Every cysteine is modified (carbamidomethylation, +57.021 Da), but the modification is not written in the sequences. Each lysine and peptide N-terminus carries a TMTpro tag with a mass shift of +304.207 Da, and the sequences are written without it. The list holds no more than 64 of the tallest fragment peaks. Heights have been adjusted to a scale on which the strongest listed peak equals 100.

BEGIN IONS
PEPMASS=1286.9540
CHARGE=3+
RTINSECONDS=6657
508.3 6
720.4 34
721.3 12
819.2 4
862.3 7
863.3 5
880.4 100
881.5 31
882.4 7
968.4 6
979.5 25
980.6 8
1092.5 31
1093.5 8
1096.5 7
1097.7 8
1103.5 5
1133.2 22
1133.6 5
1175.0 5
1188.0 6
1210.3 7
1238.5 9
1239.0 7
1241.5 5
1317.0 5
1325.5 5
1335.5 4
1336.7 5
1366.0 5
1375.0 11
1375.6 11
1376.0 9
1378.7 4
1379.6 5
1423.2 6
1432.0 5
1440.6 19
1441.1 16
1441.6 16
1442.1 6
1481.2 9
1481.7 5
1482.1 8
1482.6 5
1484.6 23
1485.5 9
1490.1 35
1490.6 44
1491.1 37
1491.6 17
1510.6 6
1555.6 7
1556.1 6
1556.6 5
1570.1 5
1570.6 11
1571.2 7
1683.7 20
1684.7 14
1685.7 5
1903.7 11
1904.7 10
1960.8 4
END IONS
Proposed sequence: NYDGDVQSDSVAQGYGSLGMMTSVLVCPDGK [0.90]
Modified residues: only the fixed ones; Chemical formula: C151[13C]14H262N38[15N]4O57S3; Error: -0.1 ppm; Explained intensity: 61%; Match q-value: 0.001; Observed mass: 3857.840 Da
Fragment annotation: 508.3 y2 | 720.4 y4 | 721.3 y4 13C | 862.3 y5-H2O | 880.4 y5 | 881.5 y5 13C | 968.4 b6 | 979.5 y6 | 980.6 y6 13C | 1092.5 y7 | 1093.5 y7 13C | 1096.5 b7 | 1175.0 b20++ | 1188.0 y20++ | 1325.5 b23-H2O++ | 1375.0 b24-H2O++ | 1379.6 y10 | 1440.6 b25++ | 1481.2 b26-H2O++ | 1484.6 b11 | 1485.5 b11 13C | 1490.6 b26++ | 1555.6 b12 | 1570.6 b27++ | 1683.7 b13 | 1684.7 b13 13C | 1903.7 b15 | 1904.7 b15 13C | 1960.8 b16

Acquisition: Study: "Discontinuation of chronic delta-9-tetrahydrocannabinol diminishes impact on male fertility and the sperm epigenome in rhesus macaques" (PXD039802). The analysed material came from Macaca mulatta. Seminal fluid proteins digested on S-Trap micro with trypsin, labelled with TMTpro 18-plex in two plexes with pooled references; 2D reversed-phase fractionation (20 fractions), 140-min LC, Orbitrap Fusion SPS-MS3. The sample: run type: fraction series; material: seminal fluid; mixed conditions: pre-THC, moderate THC, heavy THC and post-discontinuation samples plus pooled reference. Digestion was done with trypsin. Note that the instrument was Orbitrap Fusion. Expect fragment mass errors of up to 0.5 m/z.